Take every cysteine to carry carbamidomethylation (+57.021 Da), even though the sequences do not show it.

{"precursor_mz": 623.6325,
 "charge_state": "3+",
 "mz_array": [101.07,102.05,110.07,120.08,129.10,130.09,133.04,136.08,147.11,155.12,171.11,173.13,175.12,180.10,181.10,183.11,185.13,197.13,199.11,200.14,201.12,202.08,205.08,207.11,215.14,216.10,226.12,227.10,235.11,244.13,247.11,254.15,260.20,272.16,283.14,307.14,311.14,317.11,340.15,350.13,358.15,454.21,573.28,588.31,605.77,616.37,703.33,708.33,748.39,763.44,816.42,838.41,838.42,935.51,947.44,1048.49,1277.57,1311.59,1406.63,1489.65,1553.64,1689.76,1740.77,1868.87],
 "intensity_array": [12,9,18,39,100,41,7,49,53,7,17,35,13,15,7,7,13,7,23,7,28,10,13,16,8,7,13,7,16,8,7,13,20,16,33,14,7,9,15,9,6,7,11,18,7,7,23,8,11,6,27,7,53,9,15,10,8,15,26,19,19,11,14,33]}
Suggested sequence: KDSNLTEQDIRDFCK
Match probability: 99%
Mods: only the fixed ones
Molecular formula: C77H125N23O29S
Calculated monoisotopic mass: 1867.8734 Da
Share of listed intensity explained: 40%
Bonds covered: 8 of 14
Residues whose order the peaks leave open: S3-L5, E7-D9, I10-D12
Fragment annotation:
imm. Q 101.07
imm. E 102.05
imm. F 120.08
y(1)-H2O 129.10
y(1)-NH3 130.09
imm. C(cam) 133.04
y(1) 147.11
b(2)-H2O 226.12
b(2)-NH3 227.10
b(2) 244.13
y(2) 307.14
int DSN 317.11
y(3) 454.21
y(9)^2 605.77
b(12)^2 708.33
y(6) 838.42
y(10) 1311.59
y(14) 1740.77
prec 1868.87

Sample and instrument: The digestion used trypsin. Tandem mass spectra were obtained on Q Exactive. Note that fragments of known charge are reported as if singly charged.